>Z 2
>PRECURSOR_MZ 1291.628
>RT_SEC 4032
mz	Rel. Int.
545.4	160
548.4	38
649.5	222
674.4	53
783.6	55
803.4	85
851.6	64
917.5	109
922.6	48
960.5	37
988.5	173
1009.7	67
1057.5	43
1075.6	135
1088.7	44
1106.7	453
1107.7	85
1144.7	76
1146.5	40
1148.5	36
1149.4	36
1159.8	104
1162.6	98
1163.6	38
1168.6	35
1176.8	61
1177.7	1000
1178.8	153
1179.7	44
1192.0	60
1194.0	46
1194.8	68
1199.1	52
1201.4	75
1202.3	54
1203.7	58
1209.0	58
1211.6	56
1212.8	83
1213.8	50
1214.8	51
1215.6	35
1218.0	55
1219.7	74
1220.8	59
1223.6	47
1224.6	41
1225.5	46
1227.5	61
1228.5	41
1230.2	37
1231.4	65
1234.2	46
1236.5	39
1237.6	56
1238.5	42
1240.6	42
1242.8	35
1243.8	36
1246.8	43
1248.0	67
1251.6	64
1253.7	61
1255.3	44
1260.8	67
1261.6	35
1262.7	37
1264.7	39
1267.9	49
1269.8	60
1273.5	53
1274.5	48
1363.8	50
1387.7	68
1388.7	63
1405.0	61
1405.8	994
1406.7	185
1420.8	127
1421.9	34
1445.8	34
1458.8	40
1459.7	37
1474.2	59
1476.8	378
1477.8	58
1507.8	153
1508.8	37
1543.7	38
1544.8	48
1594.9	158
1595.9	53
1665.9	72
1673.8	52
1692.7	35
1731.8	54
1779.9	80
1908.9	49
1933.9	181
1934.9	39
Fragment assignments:
548.4  y3 +TAK[TMT6plex]
649.5  y4 +T
851.6  y6 +SD
922.6  y7 +A
1009.7  y8 +S
1106.7  y9 +P
1177.7  y10 +A
1363.8  y12 +AD
1420.8  y13 +G
1507.8  y14 +S
1594.9  y15 +S
1665.9  y16 +A
1779.9  y17 +N
1908.9  y18 +E
545.4  b3 +[TMT6plex]-VTD
674.4  b4 +E
803.4  b5 +E
917.5  b6 +N
988.5  b7 +A
1075.6  b8 +S
1162.6  b9 +S
1219.7  b10 +G
1405.8  b12 +AD
1476.8  b13 +A
1731.8  b16 +PSA
1933.9  b18 +SD
1088.7  y9-H2O
1159.8  y10-H2O
1057.5  b8-H2O
1144.7  b9-H2O
1387.7  b12-H2O
1458.8  b13-H2O
960.5  a7
1262.7  a11
1107.7  y9 iso1
1163.6  b9 iso1
1178.8  y10 iso1
1220.8  b10 iso1
1406.7  b12 iso1
1421.9  y13 iso1
1477.8  b13 iso1
1508.8  y14 iso1
1595.9  y15 iso1
1934.9  b18 iso1
Suggested sequence: [TMT6plex]-VTDEENASSGADAPSASDTTAK[TMT6plex]
Estimated probability: 99%
Mods: a TMT 6/10/11-plex tag on the N-terminus and a TMT 6/10/11-plex tag on K22
Theoretical neutral mass: 2581.2397 Da
Share of listed intensity explained: 69%
Source protein: E3 SUMO-protein ligase RanBP2 (Ranbp2, Q9ERU9)
Species: Mus musculus
Neutral mass: 2581.241 Da

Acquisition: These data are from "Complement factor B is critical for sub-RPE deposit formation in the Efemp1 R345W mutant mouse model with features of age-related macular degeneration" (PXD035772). Source species: Mus musculus. The study tests whether alternative complement pathway factor B (Cfb) is needed for sub-RPE deposit formation in Efemp1 R345W knock-in mice, a model with features of age-related macular degeneration. Eye proteomes from aged mice of different genotypes were compared by TMT11 multiplexed quantitative proteomics. All runs are fractions of one pooled labelled sample. Cleaved with trypsin. MS/MS on Orbitrap Fusion Lumos, fragmentation by CID. Fragment tolerance: 0.5 m/z.